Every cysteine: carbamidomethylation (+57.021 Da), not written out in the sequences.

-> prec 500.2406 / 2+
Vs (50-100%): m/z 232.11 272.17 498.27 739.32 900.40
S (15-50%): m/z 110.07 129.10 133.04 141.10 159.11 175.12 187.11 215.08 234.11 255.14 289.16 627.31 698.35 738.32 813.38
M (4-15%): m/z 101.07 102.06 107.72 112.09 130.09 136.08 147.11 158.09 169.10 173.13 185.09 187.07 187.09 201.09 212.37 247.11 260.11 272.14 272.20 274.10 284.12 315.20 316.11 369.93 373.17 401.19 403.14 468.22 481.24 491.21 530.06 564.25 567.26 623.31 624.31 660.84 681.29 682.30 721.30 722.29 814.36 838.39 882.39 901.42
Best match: KEDEEPPR 0.65; or KEDEPEPR 0.20
Neutral mass: 998.467 Da
Marked peaks (best match): y(1) (175.12); y(2) (272.17); y(4) (498.27); y(5) (627.31); b(3) (373.17); y(1)-17 (158.09); y(2)-17 (255.14); y(4)-17 (481.24); imm(E) (102.06); imm(R-17) (112.09)

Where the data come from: Species of origin: Mus musculus. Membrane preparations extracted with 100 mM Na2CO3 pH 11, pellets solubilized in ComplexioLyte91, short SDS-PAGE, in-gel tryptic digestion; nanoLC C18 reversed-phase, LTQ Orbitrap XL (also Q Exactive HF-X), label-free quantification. Sample details: genotype: wild type; material: forebrain; extract: integral membrane fraction (carbonate-extracted); time: adult. Digestion enzyme: trypsin.